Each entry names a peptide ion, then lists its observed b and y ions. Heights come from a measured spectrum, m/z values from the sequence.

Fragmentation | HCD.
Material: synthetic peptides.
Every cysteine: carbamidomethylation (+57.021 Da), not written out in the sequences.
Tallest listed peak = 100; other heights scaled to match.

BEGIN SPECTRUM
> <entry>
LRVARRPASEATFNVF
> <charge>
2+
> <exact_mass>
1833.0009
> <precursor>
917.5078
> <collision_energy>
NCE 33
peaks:
166.086   8.3 y1
265.155   11.1 y2
270.192   26.1 b2
440.298   14.5 b4
460.799   10.4 b8++
568.836   79.1 b10++
596.399   21.5 b5
604.355   15.5 b11++
728.413   31.0 b13++
752.500   35.1 b6
782.915   13.6 y14++
785.434   100.0 b14++
834.968   66.9 b15++
860.966   12.9 y15++
1082.515   16.4 y10
1238.616   29.1 y11
1564.823   22.4 y14
END SPECTRUM

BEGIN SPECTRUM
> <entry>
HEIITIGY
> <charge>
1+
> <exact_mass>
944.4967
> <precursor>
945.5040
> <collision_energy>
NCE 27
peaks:
267.109   81.4 b2
380.193   90.6 b3
493.277   100.0 b4
594.325   67.5 b5
707.409   58.6 b6
764.430   37.9 b7
END SPECTRUM

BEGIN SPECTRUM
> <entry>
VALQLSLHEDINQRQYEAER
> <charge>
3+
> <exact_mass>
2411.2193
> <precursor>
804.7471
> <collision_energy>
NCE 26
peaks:
171.113   21.7 b2
175.119   13.4 y1
284.197   14.0 b3
412.255   22.3 b4
525.340   7.5 b5
653.829   33.1 y10++
711.342   10.2 y11++
775.863   21.2 y12++
844.393   44.2 y13++
862.515   7.2 b8
900.935   35.1 y14++
944.451   100.0 y15++
1000.993   58.9 y16++
1065.022   31.2 y17++
1106.584   11.6 b10
1121.564   11.7 y18++
END SPECTRUM